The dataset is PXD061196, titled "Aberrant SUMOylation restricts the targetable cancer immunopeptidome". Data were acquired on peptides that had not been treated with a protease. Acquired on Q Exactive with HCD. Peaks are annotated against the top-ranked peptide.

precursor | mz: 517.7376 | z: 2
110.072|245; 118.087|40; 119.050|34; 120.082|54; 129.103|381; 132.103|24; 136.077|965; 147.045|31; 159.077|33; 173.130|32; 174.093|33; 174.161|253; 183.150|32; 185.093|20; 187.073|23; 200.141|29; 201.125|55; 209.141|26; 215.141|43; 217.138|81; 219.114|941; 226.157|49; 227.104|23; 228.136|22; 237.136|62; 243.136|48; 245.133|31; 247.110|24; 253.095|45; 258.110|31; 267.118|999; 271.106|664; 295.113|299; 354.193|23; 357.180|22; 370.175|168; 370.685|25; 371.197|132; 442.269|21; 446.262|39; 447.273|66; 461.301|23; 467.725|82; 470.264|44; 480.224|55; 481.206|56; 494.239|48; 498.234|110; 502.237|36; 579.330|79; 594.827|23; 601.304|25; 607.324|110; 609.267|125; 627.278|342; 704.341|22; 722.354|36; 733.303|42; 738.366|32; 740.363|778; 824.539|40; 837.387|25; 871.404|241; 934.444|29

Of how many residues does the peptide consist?
The peptide is 8 residues long.

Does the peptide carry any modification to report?
No modifications to list.

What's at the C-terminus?
Aspartate [D].

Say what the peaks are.
271.11 [y2], 370.18 [y3], 498.23 [y4], 627.28 [y5], 740.36 [y6], 370.69 [y6^2], 871.40 [y7], 295.11 [b2], 253.10 [y2-H2O], 480.22 [y4-H2O], 481.21 [y4-NH3], 609.27 [y5-H2O], 722.35 [y6-H2O], 267.12 [a2], 200.14 [internal QV-CO], 209.14 [internal VH-CO], 215.14 [internal IE-CO], 217.14 [internal MI-CO], 228.14 [internal QV], 237.14 [internal VH], 243.14 [internal IE], 245.13 [internal MI], 258.11 [internal EQ], 357.18 [internal EQV], 371.20 [internal IEQ], 470.26 [internal IEQV], 494.24 [internal EQVH], 502.24 [internal MIEQ], 110.07 [immonium H], 136.08 [immonium Y]

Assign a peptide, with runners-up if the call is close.
YMIEQVHD, probability 0.99

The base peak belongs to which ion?
At m/z 267.118 the ion is a2, which denotes the first 2 residues (YM), charge 1+, minus CO.

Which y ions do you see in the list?
y2, y3, y4, y5, y6 and y7.